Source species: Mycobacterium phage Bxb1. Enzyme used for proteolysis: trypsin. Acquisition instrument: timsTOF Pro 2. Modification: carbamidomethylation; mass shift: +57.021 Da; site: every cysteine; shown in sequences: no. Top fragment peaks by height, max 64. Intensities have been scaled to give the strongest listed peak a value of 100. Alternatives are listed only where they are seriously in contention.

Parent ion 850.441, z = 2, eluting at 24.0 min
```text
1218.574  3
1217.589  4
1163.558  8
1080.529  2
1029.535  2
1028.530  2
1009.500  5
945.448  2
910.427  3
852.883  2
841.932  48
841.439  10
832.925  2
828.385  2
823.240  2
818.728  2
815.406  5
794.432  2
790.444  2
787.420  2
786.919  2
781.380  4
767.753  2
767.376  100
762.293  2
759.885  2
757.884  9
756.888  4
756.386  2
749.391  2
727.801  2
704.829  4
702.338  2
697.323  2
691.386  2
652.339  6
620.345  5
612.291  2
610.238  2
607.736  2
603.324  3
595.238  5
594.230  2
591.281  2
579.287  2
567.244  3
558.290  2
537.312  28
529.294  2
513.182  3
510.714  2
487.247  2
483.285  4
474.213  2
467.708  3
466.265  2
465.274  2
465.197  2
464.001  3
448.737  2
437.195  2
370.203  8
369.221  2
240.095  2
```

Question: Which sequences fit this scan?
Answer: QQIIHAVEEDPAPPR
Posterior probability: 99%
Competing matches: n/a

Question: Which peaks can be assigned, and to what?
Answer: 369.221 y3 | 537.312 y5 | 652.339 y6 | 781.380 y7 | 910.427 y8 | 1009.500 y9 | 1080.529 y10 | 1217.589 y11 | 370.203 b3 | 483.285 b4 | 620.345 b5 | 691.386 b6 | 790.444 b7 | 1163.558 b10 | 240.095 b2-NH3 | 465.274 b4-H2O | 466.265 b4-NH3 | 603.324 b5-NH3 | 841.439 parent-H2O^2 | 841.932 parent-NH3^2

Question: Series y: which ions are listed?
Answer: y3, y5, y6, y7, y8, y9, y10 and y11.

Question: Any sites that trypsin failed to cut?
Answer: The peptide contains none.

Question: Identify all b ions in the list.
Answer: b3, b4, b5, b6, b7 and b10.